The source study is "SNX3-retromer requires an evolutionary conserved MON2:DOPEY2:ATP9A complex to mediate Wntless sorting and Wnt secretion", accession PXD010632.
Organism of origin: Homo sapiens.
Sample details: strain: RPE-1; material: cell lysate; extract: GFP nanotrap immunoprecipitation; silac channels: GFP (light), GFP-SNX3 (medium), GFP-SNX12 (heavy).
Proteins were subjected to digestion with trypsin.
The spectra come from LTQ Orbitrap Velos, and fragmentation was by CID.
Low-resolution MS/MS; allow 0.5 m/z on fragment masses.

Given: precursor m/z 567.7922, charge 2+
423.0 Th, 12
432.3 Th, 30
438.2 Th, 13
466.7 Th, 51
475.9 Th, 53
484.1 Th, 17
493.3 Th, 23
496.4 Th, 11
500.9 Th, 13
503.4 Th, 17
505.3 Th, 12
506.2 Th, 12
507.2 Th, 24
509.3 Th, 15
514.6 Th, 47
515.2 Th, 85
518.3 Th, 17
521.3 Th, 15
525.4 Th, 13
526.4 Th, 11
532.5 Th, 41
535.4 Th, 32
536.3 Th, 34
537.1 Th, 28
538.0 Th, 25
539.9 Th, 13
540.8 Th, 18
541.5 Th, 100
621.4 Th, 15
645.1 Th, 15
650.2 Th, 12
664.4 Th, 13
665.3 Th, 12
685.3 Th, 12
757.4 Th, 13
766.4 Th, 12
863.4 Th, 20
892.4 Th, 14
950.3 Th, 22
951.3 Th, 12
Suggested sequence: AISPTSATSSGR
Match confidence: fairly high, 90%
PTMs: none | Explained intensity: 23% | Bond coverage: 5 of 11 | Precursor neutral mass: 1133.570 Da | Order taken from the database: T5-A7, T8-R12
Peak assignments: 507.2 = y5, 766.4 = y8 +TSA, 863.4 = y9 +P, 432.3 = y9^2+, 950.3 = y10 +S, 475.9 = y10^2+, 532.5 = y11^2+ +I, 951.3 = y10 M+1